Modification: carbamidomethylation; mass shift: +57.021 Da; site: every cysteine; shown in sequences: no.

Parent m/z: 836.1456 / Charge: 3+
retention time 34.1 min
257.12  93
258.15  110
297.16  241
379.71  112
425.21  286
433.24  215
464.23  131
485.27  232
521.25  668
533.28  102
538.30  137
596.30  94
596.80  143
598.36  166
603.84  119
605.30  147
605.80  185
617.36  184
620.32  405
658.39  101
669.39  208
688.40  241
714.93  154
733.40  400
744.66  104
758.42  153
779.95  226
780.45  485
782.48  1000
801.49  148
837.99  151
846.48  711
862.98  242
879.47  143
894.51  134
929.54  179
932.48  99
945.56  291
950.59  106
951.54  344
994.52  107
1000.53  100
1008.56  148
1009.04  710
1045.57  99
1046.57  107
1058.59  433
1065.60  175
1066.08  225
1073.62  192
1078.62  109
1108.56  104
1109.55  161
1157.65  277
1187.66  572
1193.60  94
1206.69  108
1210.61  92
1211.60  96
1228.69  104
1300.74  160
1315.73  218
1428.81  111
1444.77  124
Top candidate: IALKDAGIPAQQINQVLLVGGMTR - confident
Mods: none | Chemical formula: C110H192N32O32S | Calculated monoisotopic mass: 2505.4101 Da | Error: +1.9 ppm | Share of listed intensity explained: 46% | Bonds covered: 12 of 23 | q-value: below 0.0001 | Protein: Chaperone protein DnaK (dnaK, P95334) | Protein positions: 321-344 | Protein's organism: Myxococcus xanthus
Labelled peaks: [(257.12, "int(QQ)"), (297.16, "int(PAQ)"), (425.21, "int(PAQQ)"), (464.23, "y4"), (521.25, "y5"), (538.30, "int(PAQQI)"), (603.84, "b12++"), (620.32, "y6"), (669.39, "b7"), (733.40, "y7"), (782.48, "b8"), (846.48, "y8"), (862.98, "y16++"), (945.56, "y9"), (1073.62, "y10"), (1078.62, "b11"), (1157.65, "b23-H2O++"), (1187.66, "y11"), (1206.69, "b12"), (1300.74, "y12"), (1428.81, "y13")]

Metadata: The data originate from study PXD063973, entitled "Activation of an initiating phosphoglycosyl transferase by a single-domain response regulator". The sample is from Myxococcus xanthus DK 1622. Sample conditions: strain: DK1622 background; material: cells. Digest: trypsin. Data were collected with HCD fragmentation on Orbitrap Exploris 480.